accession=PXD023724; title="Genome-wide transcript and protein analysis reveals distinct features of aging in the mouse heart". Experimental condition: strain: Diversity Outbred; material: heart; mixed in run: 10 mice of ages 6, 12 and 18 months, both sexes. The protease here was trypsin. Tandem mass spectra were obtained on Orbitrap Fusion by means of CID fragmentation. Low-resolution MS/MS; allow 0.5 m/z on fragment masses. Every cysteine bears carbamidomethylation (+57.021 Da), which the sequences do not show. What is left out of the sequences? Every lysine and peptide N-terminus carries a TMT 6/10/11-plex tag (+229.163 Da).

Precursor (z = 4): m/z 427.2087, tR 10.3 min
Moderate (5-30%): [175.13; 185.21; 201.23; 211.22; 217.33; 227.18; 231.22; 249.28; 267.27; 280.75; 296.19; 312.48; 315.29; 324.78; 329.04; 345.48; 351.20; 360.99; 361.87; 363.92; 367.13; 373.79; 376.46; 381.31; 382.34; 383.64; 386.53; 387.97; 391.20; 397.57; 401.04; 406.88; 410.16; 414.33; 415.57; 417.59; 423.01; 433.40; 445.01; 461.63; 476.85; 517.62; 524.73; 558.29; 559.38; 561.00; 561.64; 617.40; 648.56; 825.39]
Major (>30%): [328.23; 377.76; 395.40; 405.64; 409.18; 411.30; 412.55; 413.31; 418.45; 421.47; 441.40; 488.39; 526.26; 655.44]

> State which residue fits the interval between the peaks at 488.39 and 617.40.
The step is 129.01; glutamate (E) has residue mass 129.04 and matches it.

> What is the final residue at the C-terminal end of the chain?
The residue is arginine (R).

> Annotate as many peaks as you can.
175.13  y1 +R
411.30  y3 +VH
558.29  y4 +M[Oxidation]
655.44  y5 +P
328.23  y5++
441.40  y7++ +PE
476.85  y8++ +A
488.39  b2 +EE
617.40  b3 +E
377.76  b4++ +H
825.39  b5 +A
413.31  b5++
526.26  b7++ +PE
648.56  b9++ +PM[Oxidation]
423.01  p-H2O++++
559.38  y4 M+1

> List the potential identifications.
EEEHAPEPM[Oxidation]VHR
Estimated confidence: 0.99
Not ruled out: none